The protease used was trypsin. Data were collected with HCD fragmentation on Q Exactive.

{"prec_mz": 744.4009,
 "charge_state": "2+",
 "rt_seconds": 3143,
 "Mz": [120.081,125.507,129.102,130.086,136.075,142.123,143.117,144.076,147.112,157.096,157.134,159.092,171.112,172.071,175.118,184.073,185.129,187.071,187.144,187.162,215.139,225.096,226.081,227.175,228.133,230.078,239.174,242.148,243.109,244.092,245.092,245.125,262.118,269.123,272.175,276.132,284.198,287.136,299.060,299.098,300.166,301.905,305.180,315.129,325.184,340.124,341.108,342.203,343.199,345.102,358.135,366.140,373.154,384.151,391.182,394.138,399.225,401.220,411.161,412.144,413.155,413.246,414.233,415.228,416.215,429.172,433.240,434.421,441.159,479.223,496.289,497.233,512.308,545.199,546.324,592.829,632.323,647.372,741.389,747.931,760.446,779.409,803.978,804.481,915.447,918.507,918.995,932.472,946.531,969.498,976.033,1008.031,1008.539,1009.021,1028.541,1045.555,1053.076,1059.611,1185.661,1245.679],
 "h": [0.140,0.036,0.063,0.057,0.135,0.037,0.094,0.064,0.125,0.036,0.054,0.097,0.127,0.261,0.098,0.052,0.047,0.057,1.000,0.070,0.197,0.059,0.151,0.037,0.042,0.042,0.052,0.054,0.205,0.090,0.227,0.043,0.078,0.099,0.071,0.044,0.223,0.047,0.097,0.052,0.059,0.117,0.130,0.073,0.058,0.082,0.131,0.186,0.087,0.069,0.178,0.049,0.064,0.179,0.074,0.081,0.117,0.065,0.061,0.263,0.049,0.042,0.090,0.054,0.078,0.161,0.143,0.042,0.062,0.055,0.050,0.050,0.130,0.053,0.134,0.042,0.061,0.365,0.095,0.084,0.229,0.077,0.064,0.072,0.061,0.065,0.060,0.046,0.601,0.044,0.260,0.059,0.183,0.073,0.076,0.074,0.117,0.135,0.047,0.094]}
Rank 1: NGADAIWITLQASK
Match confidence: very high, 99%
PTMs: none; Mass error: +6.2 ppm; Order taken from the database: N1-G2, A12-S13
Peak annotations: y(8) = 946.53, y(6) = 647.37, b(5)-NH3 = 412.14, b(2) = 172.07, y(7) = 760.45, b(3) = 243.11, b(4) = 358.14, b(5) = 429.17, b(3)-NH3 = 226.08, y(4) = 433.24, y(9) = 1059.61, y(5) = 546.32, b(4)-NH3 = 341.11, y(3) = 305.18, y(1) = 147.11, QAS-H2O internal = 269.12, imm W = 159.09, y(11) = 1245.68, GAD internal = 244.09, TLQA internal = 414.23, TLQ internal = 343.20, b(4)-H2O = 340.12, y(4)-NH3 = 416.22, GADA internal = 315.13, WIT internal = 401.22, a(2) = 144.08, y(1)-H2O = 129.10, b(5)-H2O = 411.16, b(3)-H2O = 225.10, TLQ-H2O internal = 325.18, y(1)-NH3 = 130.09, y(4)-H2O = 415.23, QAS internal = 287.14